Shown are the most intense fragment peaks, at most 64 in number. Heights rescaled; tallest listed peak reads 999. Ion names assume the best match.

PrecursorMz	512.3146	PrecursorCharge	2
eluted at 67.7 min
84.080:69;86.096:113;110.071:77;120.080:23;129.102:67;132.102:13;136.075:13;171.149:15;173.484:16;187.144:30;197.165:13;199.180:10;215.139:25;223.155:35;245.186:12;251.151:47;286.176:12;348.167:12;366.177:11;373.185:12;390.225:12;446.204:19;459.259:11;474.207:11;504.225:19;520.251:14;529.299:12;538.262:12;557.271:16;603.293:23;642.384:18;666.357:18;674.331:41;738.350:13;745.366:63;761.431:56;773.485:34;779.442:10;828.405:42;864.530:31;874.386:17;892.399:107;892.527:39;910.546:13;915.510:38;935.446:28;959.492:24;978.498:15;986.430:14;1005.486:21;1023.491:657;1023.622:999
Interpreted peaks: 132.102 (y1); 245.186 (y2); 773.485 (y7); 251.151 (b2); 366.177 (b3); 538.262 (b5); 666.357 (b6); 779.442 (b7); 390.225 (b7^2); 892.527 (b8); 348.167 (b3-H2O); 520.251 (b5-H2O); 761.431 (b7-H2O); 223.155 (a2); 864.530 (a8); 1023.622 (p); 84.080 (immonium K-NH3); 86.096 (immonium L/I); 110.071 (immonium H)
Match: HLDATKLLL - firm
Molecular formula: C47H82N12O13; Error: +2.2 ppm; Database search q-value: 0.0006

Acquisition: This one is from Homo sapiens. The sample: run type: fraction series; strain: SK-N-MC expressing HLA-A*02:01; material: cells; health: Ewing sarcoma; treatment: untreated; extract: HLA class I peptides (bb7.2 immunoprecipitation); fraction: 6. Prep note: protease digestion skipped. These spectra were measured on Orbitrap Fusion.